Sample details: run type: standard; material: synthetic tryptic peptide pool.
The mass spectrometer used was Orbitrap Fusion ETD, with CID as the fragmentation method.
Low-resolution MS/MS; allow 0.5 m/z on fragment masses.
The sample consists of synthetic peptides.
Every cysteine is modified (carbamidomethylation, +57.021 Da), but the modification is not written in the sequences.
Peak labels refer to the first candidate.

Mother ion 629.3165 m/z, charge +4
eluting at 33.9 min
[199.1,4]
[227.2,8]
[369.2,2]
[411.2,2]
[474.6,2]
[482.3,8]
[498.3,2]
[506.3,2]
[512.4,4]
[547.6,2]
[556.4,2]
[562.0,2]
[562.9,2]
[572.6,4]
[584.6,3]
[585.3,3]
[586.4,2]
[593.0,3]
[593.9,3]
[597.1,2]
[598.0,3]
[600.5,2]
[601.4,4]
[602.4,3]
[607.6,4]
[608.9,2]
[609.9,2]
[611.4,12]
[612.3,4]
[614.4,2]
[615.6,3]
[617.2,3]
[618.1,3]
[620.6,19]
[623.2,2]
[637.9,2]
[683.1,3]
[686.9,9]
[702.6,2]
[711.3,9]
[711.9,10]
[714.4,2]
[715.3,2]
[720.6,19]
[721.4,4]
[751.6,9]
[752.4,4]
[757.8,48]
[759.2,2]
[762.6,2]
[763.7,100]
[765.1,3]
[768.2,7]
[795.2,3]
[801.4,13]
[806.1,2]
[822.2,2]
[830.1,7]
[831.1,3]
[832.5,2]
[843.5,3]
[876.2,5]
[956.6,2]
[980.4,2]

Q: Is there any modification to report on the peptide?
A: No, nothing to report.

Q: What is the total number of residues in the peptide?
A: Peptide length = 21 residues.

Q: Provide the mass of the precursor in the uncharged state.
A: 2513.237 Da [(m/z − 1.00728) × 4].

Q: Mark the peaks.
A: 711.3: y12(2+), 832.5: y14(2+), 876.2: y15(2+), 686.9: y17(3+), 720.6: y18(3+), 763.7: y19(3+), 801.4: y20(3+), 227.2: b2, 980.4: b8, 751.6: b13(2+), 199.1: a2, 757.8: y19-18(3+) or y19-17(3+)

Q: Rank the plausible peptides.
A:
1. LLETFCSEIGTNHTHLLYHTK	0.99

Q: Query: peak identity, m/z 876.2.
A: m/z 876.2 is labelled y15(2+), which refers to the last 15 residues (SEIGTNHTHLLYHTK), charge 2+.